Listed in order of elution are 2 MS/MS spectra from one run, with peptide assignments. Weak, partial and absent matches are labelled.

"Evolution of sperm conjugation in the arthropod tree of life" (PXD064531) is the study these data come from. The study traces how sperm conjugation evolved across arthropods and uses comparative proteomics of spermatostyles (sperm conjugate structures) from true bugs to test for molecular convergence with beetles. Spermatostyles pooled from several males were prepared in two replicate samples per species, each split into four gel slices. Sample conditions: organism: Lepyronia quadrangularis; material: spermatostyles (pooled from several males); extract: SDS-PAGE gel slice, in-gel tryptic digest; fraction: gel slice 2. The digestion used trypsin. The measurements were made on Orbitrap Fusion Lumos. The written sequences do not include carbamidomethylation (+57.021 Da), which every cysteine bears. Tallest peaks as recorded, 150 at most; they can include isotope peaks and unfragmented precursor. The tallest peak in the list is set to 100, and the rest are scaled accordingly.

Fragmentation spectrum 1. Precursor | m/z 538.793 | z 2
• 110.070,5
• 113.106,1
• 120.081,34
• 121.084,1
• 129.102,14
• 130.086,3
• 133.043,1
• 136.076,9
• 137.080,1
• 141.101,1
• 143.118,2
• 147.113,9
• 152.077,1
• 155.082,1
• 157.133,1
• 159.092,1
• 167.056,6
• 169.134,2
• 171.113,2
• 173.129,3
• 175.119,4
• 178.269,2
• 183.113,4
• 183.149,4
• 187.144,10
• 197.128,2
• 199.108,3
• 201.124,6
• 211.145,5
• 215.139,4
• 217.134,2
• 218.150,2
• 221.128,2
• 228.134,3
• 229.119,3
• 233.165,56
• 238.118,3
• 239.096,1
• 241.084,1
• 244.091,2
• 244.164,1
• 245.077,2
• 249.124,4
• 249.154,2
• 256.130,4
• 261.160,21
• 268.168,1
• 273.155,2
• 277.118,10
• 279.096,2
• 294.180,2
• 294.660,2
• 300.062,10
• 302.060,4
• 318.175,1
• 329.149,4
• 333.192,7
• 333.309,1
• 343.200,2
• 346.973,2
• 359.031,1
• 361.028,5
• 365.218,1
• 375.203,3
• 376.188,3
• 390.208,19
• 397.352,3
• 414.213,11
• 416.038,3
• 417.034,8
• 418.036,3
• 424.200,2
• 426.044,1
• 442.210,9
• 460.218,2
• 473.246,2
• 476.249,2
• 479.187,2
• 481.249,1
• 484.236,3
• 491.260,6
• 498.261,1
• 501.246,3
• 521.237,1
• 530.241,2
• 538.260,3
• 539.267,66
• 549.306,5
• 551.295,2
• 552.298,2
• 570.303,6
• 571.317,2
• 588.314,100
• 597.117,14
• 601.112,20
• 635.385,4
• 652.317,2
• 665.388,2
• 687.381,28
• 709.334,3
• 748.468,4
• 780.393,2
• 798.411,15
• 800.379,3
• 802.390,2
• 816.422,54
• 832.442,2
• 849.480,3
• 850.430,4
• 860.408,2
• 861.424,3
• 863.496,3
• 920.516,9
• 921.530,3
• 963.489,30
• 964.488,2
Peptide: IFEVPTGWK
Conf.: 0.99
Lower-ranked matches: nothing close
Mods: none
Chemical formula: C53H77N11O13
Intensity explained: 52%
What each peak is: 147.113 -> y1 | 333.192 -> y2 | 491.260 -> y4 | 588.314 -> y5 | 294.660 -> y5^2+ | 816.422 -> y7 | 963.489 -> y8 | 261.160 -> b2 | 129.102 -> y1-H2O | 130.086 -> y1-NH3 | 473.246 -> y4-H2O | 570.303 -> y5-H2O | 798.411 -> y7-H2O | 233.165 -> a2 | 169.134 -> int. VP-CO | 171.113 -> int. PT-CO | 197.128 -> int. VP | 199.108 -> int. PT | 201.124 -> int. EV-CO | 229.119 -> int. EV | 238.118 -> int. PTG-H2O | 249.124 -> int. FE-CO | 256.130 -> int. PTG | 277.118 -> int. FE | 376.188 -> int. FEV | 442.210 -> int. PTGW | 120.081 -> Imm-F | 159.092 -> Imm-W | 121.084 -> Imm-F 13C | 964.488 -> y8 13C

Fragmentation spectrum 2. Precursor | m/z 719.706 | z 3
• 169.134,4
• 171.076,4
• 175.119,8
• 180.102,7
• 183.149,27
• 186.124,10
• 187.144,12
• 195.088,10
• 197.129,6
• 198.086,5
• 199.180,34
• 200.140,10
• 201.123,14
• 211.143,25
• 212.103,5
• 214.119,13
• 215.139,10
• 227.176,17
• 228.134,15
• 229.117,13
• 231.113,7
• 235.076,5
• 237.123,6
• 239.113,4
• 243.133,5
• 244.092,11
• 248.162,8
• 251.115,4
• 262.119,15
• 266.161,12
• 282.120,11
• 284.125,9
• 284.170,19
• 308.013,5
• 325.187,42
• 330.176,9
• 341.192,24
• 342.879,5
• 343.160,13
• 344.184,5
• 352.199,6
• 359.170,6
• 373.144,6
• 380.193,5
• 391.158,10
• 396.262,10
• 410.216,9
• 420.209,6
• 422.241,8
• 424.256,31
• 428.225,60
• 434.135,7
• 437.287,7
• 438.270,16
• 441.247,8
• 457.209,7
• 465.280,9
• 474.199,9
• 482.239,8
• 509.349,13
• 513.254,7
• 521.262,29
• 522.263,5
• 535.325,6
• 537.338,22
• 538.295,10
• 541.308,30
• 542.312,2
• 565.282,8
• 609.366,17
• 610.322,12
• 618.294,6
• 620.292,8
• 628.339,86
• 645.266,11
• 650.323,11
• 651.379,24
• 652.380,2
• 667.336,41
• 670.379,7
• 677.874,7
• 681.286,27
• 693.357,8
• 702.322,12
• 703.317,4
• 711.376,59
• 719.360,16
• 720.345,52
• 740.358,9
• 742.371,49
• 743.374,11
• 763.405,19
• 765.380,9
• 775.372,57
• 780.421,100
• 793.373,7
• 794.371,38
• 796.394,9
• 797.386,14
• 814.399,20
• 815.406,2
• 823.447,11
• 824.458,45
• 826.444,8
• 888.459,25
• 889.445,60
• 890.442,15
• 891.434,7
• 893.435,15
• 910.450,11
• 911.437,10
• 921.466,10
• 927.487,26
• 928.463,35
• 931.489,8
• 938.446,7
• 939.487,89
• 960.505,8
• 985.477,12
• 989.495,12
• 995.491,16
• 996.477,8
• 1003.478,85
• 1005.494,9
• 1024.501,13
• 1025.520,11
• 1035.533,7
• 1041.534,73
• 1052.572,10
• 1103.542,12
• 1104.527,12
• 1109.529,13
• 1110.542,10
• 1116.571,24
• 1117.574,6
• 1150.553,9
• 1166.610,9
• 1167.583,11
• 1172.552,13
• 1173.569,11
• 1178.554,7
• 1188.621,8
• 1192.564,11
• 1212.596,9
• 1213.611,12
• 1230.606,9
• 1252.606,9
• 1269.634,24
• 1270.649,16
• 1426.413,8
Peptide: IPMNVNE(me)SK(me)IDLM(ox)SISGHK
Conf.: 0.80
Lower-ranked matches: nothing close
What each peak is: 284.170 -> y2 | 341.192 -> y3 | 428.225 -> y4 | 541.308 -> y5 | 628.339 -> y6 | 775.372 -> y7 | 888.459 -> y8 | 1003.478 -> y9 | 1116.571 -> y10 | 211.143 -> b2 | 1041.534 -> b9 | 1269.634 -> b11 | 765.380 -> b13^2+ | 266.161 -> y2-H2O | 410.216 -> y4-H2O | 610.322 -> y6-H2O | 711.376 -> y7-CH4SO | 824.458 -> y8-CH4SO | 939.487 -> y9-CH4SO | 985.477 -> y9-H2O | 1052.572 -> y10-CH4SO | 1024.501 -> b9-NH3 | 1252.606 -> b11-NH3 | 928.463 -> b17-H2O^2+ | 183.149 -> a2 | 282.120 -> int. SGH | 542.312 -> y5 13C | 1117.574 -> y10 13C